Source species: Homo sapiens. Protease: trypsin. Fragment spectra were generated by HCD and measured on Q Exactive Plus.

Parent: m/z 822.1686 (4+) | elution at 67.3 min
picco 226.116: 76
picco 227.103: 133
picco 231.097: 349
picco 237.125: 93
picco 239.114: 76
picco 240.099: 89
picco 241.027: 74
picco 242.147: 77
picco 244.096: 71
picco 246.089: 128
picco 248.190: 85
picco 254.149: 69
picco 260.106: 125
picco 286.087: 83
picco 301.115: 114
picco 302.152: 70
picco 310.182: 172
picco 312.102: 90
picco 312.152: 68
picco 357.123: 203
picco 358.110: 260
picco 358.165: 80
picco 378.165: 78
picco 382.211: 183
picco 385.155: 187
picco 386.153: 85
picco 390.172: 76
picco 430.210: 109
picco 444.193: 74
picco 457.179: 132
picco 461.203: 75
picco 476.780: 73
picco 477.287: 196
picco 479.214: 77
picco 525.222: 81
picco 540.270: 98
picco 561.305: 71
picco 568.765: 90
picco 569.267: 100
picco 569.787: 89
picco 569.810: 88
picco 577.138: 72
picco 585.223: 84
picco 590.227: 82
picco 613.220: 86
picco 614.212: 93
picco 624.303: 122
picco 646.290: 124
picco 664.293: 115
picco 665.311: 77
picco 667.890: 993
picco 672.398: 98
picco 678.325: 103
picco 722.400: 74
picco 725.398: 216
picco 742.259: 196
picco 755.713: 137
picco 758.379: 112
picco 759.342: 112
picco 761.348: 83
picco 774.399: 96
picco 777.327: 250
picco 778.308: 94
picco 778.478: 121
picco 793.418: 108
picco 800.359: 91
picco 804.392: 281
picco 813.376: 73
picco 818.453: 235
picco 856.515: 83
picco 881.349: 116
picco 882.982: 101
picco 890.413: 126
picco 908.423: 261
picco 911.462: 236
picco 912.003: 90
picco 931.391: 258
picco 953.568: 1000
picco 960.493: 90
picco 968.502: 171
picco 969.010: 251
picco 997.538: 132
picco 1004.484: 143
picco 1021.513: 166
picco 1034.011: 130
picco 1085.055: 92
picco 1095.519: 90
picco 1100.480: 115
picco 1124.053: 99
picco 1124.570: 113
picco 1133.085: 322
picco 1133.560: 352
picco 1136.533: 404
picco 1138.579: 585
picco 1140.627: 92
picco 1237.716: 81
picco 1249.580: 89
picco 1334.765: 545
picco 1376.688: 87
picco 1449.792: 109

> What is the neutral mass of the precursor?
3284.645 Da, the result of (m/z minus 1.00728) times 4.

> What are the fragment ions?
231.10: b2 | 246.09: int(MN) | 254.15: int(PVG) | 301.12: int(NGE) | 302.15: int(GMI) | 310.18: y2 | 378.17: b3 | 382.21: int(PVGQ) | 430.21: int(QGMI) | 444.19: int(PTMN) | 461.20: b4-H2O | 477.29: y8++ | 479.21: b4 | 540.27: y4 | 561.31: y10-NH3++ | 646.29: b6-H2O | 664.29: b6 | 667.89: y12++ | 672.40: y5 | 725.40: y13++ | 755.71: y21+++ | 777.33: b7-H2O | 778.31: b7-NH3 | 793.42: y22+++ | 818.45: y15++ | 856.52: y7 | 882.98: y16++ | 890.41: b8-H2O | 908.42: b8 | 953.57: y8 | 968.50: y18++ | 969.01: y18++ isotope | 1004.48: b9-NH3 | 1021.51: b9 | 1034.01: y19++ | 1124.05: y21-H2O++ | 1124.57: y21-NH3++ | 1133.09: y21++ | 1237.72: y11 | 1334.77: y12 | 1449.79: y13

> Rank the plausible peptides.
TEFTQGMILPTMNGESVDPVGQPALK[Label:2H(4)]TEER[Label:13C(6)]
P(correct): 0.99

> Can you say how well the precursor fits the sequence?
The expected m/z is 822.1648, making the error +4.6 ppm.

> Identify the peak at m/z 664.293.
At m/z 664.293: b6, corresponding to the first 6 residues (TEFTQG), charge 1+.

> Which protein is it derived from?
Activator of 90 kDa heat shock protein ATPase homolog 1 (AHSA1, O95433), residues 157 to 186.

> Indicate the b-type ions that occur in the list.
b2, b3, b4, b6, b8 and b9.